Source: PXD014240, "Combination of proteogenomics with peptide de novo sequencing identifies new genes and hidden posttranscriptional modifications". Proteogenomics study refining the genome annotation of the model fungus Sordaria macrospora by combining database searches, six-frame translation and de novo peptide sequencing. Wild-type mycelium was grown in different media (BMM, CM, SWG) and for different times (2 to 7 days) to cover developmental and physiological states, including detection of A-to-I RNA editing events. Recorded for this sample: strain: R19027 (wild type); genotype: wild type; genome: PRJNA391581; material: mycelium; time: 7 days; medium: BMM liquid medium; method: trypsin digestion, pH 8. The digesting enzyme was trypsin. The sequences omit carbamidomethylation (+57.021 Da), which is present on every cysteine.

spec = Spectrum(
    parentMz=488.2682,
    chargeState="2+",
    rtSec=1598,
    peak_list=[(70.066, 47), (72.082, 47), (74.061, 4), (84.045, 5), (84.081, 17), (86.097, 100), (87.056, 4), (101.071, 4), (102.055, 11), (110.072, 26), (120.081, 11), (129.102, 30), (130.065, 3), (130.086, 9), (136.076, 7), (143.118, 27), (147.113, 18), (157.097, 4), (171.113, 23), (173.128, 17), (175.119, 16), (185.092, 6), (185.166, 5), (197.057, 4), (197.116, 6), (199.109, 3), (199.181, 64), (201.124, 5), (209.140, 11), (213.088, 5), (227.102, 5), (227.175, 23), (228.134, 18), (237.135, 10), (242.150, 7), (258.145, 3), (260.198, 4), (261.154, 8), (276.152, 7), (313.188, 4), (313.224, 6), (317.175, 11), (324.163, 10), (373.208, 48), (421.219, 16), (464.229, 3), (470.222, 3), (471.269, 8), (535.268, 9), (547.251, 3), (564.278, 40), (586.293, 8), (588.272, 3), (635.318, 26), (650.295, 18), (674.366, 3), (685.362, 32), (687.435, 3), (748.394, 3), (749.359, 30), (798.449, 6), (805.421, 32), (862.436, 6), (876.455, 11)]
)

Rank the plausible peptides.
  IIVDM(ox)GGVR | confident

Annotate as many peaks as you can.
86.097,imm(L/I)
199.181,a2
72.082,imm(V)
685.362,y7-CH4SO
749.359,y7
227.175,b2
650.295,y6
175.119,y1
535.268,y5
471.269,y5-CH4SO
586.293,y6-CH4SO
798.449,y8-CH4SO
862.436,y8